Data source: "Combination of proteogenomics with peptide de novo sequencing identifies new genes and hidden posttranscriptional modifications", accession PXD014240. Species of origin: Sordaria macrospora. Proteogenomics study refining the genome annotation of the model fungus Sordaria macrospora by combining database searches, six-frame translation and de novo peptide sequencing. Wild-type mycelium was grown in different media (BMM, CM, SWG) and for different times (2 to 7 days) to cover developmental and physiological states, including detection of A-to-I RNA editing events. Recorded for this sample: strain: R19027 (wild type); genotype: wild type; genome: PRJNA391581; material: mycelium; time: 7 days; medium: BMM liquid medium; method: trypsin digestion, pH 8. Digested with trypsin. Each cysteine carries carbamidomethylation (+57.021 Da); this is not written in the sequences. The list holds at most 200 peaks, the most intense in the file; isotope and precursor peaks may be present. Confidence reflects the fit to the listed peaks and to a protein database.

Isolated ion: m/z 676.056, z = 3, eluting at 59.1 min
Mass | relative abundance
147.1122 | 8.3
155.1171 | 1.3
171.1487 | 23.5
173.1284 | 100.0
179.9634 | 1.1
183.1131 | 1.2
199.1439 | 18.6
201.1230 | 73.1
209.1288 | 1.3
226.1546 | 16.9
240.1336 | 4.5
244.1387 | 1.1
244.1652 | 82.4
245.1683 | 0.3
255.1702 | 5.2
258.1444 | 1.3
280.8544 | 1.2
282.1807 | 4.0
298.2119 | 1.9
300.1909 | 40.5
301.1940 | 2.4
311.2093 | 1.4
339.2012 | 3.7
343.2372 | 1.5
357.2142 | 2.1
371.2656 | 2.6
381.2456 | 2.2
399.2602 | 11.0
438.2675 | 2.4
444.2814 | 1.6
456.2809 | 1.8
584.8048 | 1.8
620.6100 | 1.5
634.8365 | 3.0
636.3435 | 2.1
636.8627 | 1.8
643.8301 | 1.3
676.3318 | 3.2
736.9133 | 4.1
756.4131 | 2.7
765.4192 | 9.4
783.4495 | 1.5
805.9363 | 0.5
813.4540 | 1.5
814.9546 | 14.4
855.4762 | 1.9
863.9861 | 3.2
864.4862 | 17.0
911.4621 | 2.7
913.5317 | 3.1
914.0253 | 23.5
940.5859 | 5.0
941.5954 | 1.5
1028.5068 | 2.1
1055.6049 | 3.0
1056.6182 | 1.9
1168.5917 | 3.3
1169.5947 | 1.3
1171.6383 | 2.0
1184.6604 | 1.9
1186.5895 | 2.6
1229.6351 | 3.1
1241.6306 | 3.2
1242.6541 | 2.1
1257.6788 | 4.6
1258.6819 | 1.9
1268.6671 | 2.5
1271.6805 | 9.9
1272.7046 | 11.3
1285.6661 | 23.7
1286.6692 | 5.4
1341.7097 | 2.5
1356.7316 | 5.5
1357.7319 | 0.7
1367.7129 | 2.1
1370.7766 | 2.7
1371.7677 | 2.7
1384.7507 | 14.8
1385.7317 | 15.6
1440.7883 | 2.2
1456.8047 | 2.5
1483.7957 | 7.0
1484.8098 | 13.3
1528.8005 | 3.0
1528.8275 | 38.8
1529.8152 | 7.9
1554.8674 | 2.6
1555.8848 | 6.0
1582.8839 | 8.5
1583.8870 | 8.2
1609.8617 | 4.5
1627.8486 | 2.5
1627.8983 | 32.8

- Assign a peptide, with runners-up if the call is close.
  TVVVVGTVTDDNRLLTVPK 99%

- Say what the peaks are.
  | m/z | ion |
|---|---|
| 173.1284 | a2 |
| 244.1652 | y2 |
| 201.1230 | b2 |
| 300.1909 | b3 |
| 1528.8275 | y14 |
| 1627.8983 | y15 |
| 171.1487 | internal-VV-CO |
| 199.1439 | internal-VV |
| 226.1546 | y2-H2O |
| 399.2602 | b4 |
| 1271.6805 | y11 |
| 1582.8839 | b15 |
| 147.1122 | y1 |
| 1583.8870 | b15 isotope |
| 1356.7316 | b13 |
| 940.5859 | y8 |
| 1609.8617 | y15-H2O |
| 240.1336 | internal-VGT-H2O |
| 282.1807 | b3-H2O |
| 863.9861 | y16++ |
| 913.5317 | y17++ |
| 1055.6049 | y9 |
| 1370.7766 | y12 |
| 756.4131 | y14-NH3++ |
| 371.2656 | a4 |
| 301.1940 | b3 isotope |
| 381.2456 | b4-H2O |
| 636.3435 | y11++ |
| 357.2142 | internal-VVGT |
| 298.2119 | internal-VVV |
| 855.4762 | y16-NH3++ |
| 444.2814 | y4 |
| 343.2372 | y3 |
| 941.5954 | y8 isotope |
| 258.1444 | internal-VGT |
| 183.1131 | b2-H2O |
| 1357.7319 | b13 isotope |
| 805.9363 | y15-NH3++ |
| 245.1683 | y2 isotope |

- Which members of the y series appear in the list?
  y1, y2, y3, y4, y8, y9, y11, y12, y14, y15, y16 and y17.